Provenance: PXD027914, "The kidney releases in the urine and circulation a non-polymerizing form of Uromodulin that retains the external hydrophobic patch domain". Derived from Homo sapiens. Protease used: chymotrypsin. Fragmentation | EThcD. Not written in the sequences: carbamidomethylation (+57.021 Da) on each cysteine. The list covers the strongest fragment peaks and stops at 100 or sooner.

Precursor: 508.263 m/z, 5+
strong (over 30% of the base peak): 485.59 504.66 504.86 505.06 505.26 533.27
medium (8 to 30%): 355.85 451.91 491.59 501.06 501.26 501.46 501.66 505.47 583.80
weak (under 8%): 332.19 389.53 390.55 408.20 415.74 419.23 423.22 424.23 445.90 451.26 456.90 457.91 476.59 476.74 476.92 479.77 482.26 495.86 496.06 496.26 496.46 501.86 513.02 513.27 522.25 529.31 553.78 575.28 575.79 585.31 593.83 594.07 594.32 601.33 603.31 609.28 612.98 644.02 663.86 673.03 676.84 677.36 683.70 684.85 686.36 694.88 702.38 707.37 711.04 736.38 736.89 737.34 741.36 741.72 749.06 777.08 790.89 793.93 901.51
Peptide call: KADSSPVKAGVETTTPSKQSNNKY (confident)
Formula: C107H177N31O40; Share of listed intensity explained: 76%; Bonds covered: 19 of 23; Neutral mass: 2536.279 Da; Order not fixed by the main ion series: K1-D3, S17-K18, K23-Y24
Fragment annotation: 332.19: c3 | 355.85: y9+++ | 389.53: y10+++ | 390.55: b12+++ | 408.20: z3 | 415.74: c8++ | 419.23: c4 | 423.22: y11+++ | 424.23: b13+++ | 451.26: c9++ | 456.90: y12+++ | 457.91: b14+++ | 476.74: z8++ | 479.77: c10++ | 491.59: b15+++ | 504.66: prec-H2O^5 | 504.86: prec-NH3^5 | 505.06: prec-NH3^5 iso1 | 505.26: prec-NH3^5 iso2 | 505.47: prec-NH3^5 iso3 | 522.25: z4 | 529.31: c11++ | 533.27: y9++ | 575.28: y10-NH3++ | 575.79: z10++ | 583.80: y10++ | 585.31: b12++ | 593.83: c12++ | 601.33: c18+++ | 603.31: c6 | 609.28: z5 | 612.98: z17+++ | 644.02: c19+++ | 673.03: c20+++ | 676.84: z12++ | 677.36: b14-H2O++ | 683.70: y19+++ | 684.85: y12++ | 686.36: b14++ | 694.88: c14++ | 702.38: c7 | 707.37: z20+++ | 711.04: c21+++ | 736.38: z21+++ | 736.89: b15++ | 737.34: z6 | 741.36: z13++ | 741.72: y21+++ | 749.06: c22+++ | 790.89: z14++ | 793.93: c16++ | 901.51: c9